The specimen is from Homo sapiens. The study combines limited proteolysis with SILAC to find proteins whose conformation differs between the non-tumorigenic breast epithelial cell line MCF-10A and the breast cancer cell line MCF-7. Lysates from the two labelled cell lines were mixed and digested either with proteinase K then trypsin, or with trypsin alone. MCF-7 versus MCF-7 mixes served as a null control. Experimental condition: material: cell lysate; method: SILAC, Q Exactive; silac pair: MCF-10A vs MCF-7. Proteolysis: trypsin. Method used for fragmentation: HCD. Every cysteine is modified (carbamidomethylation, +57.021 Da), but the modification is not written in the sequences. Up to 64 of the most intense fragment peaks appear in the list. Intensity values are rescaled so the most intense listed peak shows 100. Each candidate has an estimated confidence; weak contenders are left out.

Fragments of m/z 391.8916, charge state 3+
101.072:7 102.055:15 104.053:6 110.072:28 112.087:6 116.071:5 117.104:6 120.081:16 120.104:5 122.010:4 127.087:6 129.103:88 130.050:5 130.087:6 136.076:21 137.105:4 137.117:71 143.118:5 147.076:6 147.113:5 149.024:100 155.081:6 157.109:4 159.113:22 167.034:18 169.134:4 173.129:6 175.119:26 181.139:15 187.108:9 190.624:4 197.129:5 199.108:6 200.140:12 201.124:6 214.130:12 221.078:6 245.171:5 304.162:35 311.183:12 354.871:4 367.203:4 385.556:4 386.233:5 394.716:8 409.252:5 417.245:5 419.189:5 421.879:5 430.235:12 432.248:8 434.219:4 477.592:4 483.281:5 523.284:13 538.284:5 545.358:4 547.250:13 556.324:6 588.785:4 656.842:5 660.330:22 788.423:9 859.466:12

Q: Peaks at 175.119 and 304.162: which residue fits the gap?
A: Gap of 129.043 observed, consistent with residue mass 129.043 for glutamate (E).

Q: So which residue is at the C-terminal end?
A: Arginine, symbol R.

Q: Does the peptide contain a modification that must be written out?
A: No, there is none to report.

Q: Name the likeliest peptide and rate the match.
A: KSVAKLQDER 99%

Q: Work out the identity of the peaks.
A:
304.162  y(2)
175.119  y(1)
660.330  y(5)
102.055  imm. E
547.250  y(4)
523.284  y(9)(2+)
859.466  y(7)
430.235  y(7)(2+)
788.423  y(6)
394.716  y(6)(2+)
101.072  imm. Q
112.087  imm. R-17
199.108  b(2)-17
419.189  y(3)
157.109  y(1)-18

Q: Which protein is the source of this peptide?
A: Proteasome subunit alpha-type 8 (PSMA8, Q8TAA3), residues 50 to 59; the same sequence is also encoded elsewhere (other genes: 1).

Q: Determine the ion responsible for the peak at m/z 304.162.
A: m/z: 304.162 | Ion: y(2) | Description: the last 2 residues (ER), charge 1+

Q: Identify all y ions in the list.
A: y1, y2, y3, y4, y5, y6, y7 and y9.